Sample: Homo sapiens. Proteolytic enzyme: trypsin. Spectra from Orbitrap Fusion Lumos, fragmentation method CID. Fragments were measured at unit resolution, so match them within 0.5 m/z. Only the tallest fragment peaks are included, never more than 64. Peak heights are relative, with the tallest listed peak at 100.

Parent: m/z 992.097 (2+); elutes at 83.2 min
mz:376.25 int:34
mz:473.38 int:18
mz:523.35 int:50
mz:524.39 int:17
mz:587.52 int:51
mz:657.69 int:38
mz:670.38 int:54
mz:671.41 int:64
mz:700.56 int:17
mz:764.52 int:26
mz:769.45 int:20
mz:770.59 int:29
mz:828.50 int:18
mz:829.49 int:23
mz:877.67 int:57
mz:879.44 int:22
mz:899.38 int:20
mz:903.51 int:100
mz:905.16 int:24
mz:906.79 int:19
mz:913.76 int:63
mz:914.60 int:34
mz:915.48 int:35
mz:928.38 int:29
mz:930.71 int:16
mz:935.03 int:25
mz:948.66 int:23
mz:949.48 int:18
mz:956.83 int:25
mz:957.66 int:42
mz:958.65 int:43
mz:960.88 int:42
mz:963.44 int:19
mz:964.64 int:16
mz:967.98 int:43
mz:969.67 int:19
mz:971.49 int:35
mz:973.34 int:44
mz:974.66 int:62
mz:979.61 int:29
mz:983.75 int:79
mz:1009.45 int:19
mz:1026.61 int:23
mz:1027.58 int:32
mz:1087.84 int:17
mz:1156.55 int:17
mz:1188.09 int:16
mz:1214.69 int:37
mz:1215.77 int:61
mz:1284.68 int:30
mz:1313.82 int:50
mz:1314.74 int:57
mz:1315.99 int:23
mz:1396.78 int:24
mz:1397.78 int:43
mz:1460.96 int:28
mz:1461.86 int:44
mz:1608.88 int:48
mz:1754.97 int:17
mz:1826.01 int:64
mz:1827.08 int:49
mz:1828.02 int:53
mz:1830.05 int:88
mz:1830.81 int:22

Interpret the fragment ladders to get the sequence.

The 2+ precursor ion, m/z 992.097, has neutral mass 1982.179 Da.

Reading the y ions from the C-terminus, with water plus a proton (19.018) as the start:
y1 376.25: +357.23 = K(+229.16)
y2 523.35: +147.10 = F
y3 670.38: +147.03 = F
y4 769.45: +99.07 = V
y6 1026.61: +257.16 = a gap, perhaps A + W, or C(+57.02) + P, or E + Q, or R + T
y 1396.78: +370.17 = an unassigned stretch
Going from the last y ion to the whole peptide (MH+): 586.41 = K(+229.16) with the terminal +229.16

b ions, from the N-terminus, starting at a proton (1.007):
b1 587.52: +586.51 = K(+229.16) with the terminal +229.16
b2 700.56: +113.04 = L/I
b3 828.50: +127.94 = Q
b4 957.66: +129.16 = E
b6 1214.69: +257.03 = a gap, perhaps A + W, or C(+57.02) + P, or E + Q, or R + T
b7 1313.82: +99.13 = V
b8 1460.96: +147.14 = F
Remainder from the last b ion to MH+ minus water: 504.22 = a gap, perhaps F + K(+229.16), or K(+229.16) + M(+15.99)

So far the sequence reads (+229.16)-K(+229.16)LQE<257.03>VFFK(+229.16), with masses in place of the unread parts. Any L could be I.

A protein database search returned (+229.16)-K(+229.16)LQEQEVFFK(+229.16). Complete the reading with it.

257.03 Da is QE, whose residues add up to 257.101.
Whole peptide: calculated 1982.181 Da, measured 1982.179.

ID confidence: almost certain
Ions assigned: y(1) at 376.25 | y(2) at 523.35 | y(2) isotope at 524.39 | b(1) at 587.52 | y(3) at 670.38 | b(2) at 700.56 | y(4) at 769.45 | b(3) at 828.50 | b(4) at 957.66 | y(6) at 1026.61 | b(6) at 1214.69 | b(7) at 1313.82 | y(9) at 1396.78 | b(8) at 1460.96